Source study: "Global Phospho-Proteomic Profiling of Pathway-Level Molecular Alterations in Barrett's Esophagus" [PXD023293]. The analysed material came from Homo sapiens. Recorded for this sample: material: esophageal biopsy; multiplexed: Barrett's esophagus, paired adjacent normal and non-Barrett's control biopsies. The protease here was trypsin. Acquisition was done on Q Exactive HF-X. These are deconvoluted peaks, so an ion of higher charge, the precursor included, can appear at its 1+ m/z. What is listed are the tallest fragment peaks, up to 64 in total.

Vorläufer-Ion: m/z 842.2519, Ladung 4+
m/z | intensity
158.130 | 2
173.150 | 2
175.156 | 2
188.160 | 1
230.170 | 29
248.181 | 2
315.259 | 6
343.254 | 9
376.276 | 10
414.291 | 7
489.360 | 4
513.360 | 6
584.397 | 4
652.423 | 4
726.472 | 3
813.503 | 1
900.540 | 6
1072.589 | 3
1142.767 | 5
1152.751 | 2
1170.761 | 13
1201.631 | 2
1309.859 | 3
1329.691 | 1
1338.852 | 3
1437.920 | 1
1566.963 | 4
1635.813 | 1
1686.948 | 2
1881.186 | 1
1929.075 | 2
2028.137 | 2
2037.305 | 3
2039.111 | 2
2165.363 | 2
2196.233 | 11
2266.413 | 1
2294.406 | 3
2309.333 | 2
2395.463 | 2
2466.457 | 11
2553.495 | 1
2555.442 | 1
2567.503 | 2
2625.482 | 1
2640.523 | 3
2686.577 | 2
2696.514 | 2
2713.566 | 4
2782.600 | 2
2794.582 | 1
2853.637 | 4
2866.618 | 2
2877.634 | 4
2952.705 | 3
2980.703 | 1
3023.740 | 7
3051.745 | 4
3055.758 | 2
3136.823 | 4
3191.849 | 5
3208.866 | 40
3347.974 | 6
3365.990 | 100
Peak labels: 376.276 y1 +K[+229.1629], 489.360 y2 +I, 652.423 y3 +Y, 900.540 y5 +TF, 1072.589 y7 +GD, 1201.631 y8 +E, 1329.691 y9 +Q, 1686.948 y10 +K[+229.1629], 1929.075 y12 +EI, 2028.137 y13 +V, 2196.233 y15 +PA, 2553.495 y16 +K[+229.1629], 2640.523 y17 +S, 2782.600 y19 +AA, 2853.637 y20 +A, 2952.705 y21 +V, 3023.740 y22 +A, 343.254 b1 +[+229.1629]-I, 414.291 b2 +A, 513.360 b3 +V, 584.397 b4 +A, 726.472 b6 +AA, 813.503 b7 +S, 1170.761 b8 +K[+229.1629], 1338.852 b10 +PA, 1437.920 b11 +V, 1566.963 b12 +E, 2037.305 b14 +IK[+229.1629], 2165.363 b15 +Q, 2294.406 b16 +E, 2466.457 b18 +GD, 2567.503 b19 +T, 2877.634 b21 +FY, 1152.751 b8-H2O, 315.259 a1, 1142.767 a8, 2266.413 a16, 3365.990 p, 230.170 tag ion
Putative peptide: [+229.1629]-IAVAAASK[+229.1629]PAVEIK[+229.1629]QEGDTFYIK[+229.1629] - 0.99
Modified residues: a TMT 6/10/11-plex tag on the N-terminus, a TMT 6/10/11-plex tag on K8, a TMT 6/10/11-plex tag on K14 and a TMT 6/10/11-plex tag on K23
Chemical formula: C144[13C]16H261N31[15N]4O42
Calculated monoisotopic mass: 3364.9782 Da
Explained intensity: 75%
Cleavages seen: 19 of 22
Taxon: Homo sapiens
Order taken from the database: P9-A10, G17-D18